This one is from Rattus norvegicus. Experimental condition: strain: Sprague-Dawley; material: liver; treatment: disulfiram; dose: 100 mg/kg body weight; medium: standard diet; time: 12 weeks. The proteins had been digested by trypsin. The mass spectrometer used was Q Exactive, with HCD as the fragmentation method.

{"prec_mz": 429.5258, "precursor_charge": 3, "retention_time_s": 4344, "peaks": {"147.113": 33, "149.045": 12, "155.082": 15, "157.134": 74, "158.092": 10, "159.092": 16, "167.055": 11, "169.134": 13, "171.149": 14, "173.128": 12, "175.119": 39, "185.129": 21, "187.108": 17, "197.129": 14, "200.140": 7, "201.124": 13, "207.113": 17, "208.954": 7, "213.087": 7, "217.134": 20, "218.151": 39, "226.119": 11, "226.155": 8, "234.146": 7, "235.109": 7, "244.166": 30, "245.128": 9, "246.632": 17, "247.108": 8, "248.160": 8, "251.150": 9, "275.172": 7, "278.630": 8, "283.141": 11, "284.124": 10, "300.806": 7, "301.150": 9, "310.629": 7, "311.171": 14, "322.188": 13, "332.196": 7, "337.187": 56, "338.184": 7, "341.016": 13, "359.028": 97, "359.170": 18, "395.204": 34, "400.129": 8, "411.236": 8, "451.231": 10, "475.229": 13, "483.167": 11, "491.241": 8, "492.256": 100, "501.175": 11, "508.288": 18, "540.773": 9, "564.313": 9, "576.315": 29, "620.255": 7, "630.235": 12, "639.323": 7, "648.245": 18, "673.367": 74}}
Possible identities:
1) M(ox)DHTFFPGYR (confident, 99%)
Calculated monoisotopic mass: 1285.5550 Da; Error: +0.4 ppm; Intensity explained: 24%; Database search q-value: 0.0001; From protein: Xanthine dehydrogenase/oxidase (Xdh, P22985); Precursor neutral mass: 1285.556 Da
Fragment ions: 158.09 y1-NH3 | 175.12 y1 | 246.63 y4 2+ | 338.18 y2 | 395.20 y3 | 400.13 b3 | 475.23 y4-NH3 | 483.17 b4-H2O | 492.26 y4 | 501.18 b4 | 630.24 b5-H2O | 639.32 y5 | 648.25 b5